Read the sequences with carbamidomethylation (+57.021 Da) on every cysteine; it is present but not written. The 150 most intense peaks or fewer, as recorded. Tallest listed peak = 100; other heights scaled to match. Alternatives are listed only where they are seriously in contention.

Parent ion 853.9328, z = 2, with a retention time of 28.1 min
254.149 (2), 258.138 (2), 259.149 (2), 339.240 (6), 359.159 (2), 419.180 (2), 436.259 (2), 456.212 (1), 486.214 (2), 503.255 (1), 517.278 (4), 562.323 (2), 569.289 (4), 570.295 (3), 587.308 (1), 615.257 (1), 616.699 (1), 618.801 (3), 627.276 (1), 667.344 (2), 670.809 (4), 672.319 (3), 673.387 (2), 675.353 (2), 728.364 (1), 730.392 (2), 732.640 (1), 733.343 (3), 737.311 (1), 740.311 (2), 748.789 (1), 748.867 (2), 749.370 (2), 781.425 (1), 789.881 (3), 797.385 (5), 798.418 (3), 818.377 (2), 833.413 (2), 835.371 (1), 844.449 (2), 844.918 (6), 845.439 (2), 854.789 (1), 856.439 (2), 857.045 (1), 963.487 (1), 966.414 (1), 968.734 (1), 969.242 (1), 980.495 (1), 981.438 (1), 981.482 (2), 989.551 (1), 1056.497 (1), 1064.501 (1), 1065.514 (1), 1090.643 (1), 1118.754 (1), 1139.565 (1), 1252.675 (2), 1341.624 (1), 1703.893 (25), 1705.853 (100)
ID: LPGVSDGTSYGRPCLK (90%)
Precursor mass error: +3.1 ppm | Matched intensity: 16% | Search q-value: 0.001 | From protein: MmcQ/YjbR family DNA-binding protein (CCNA_03539, A0A0H3CBU8) | Species: Caulobacter vibrioides | Order not fixed by the main ion series: G3-V4, S5-D6, G7-T8, S9-Y10, P13-K16
Peak identities: 517.28 is y4, 673.39 is y5, 730.39 is y6, 980.50 is y8, 670.81 is y12 2+, 748.87 is y14 2+, 797.39 is y15 2+, 569.29 is b6, 963.49 is y8-NH3, 1064.50 is y9-NH3, 436.26 is b5-H2O, 844.92 is p-H2O 2+, 570.30 is b6 isotope, 749.37 is y14 2+ isotope

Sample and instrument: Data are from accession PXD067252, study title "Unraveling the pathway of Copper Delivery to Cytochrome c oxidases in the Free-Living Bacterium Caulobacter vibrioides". Organism: Caulobacter vibrioides NA1000. The sample: strain: NA1000; material: whole cells. Enzyme used for proteolysis: trypsin. The data come from timsTOF Pro.